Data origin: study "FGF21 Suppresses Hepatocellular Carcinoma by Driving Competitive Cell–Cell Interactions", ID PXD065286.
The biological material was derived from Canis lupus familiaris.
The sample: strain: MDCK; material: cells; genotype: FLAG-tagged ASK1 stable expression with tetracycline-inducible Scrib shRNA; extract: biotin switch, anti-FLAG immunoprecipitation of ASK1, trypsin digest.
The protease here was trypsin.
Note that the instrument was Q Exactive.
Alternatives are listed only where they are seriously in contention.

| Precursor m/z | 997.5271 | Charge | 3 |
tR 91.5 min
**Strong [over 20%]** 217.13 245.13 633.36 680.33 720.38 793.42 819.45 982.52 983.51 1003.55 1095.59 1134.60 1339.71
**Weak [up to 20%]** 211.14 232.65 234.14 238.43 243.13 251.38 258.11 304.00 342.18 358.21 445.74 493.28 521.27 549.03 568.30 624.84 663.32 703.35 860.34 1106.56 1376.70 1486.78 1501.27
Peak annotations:
y12: 1339.71
b7: 793.42
y7: 720.38
internal FP: 245.13
b9: 1003.55
y8: 819.45
b10: 1134.60
b6: 680.33
y9: 982.52
y10: 1095.59
internal FP-CO: 217.13
y6: 633.36
internal LML: 358.21
y7-NH3: 703.35
b12: 1376.70
b8^2: 445.74
y13: 1486.78
internal LP: 211.14
internal LE: 243.13
internal PLM: 342.18
internal PFLY: 521.27
internal EQ: 258.11
b6-NH3: 663.32
b9-H2O^2: 493.28
y2: 234.14
Leading candidate: VNEHSLLPLMLEQFPFLYVSGQTLSK
Confidence: secure
Calculated monoisotopic mass: 2989.5623 Da
Precursor mass error: -1.0 ppm
Share of listed intensity explained: 83%
Bonds covered: 14 of 25
Species: Canis lupus
Neutral mass: 2989.559 Da
Residues the ladder does not order: V1-L6, L11-E12, P15-F16, G21-L24, S25-K26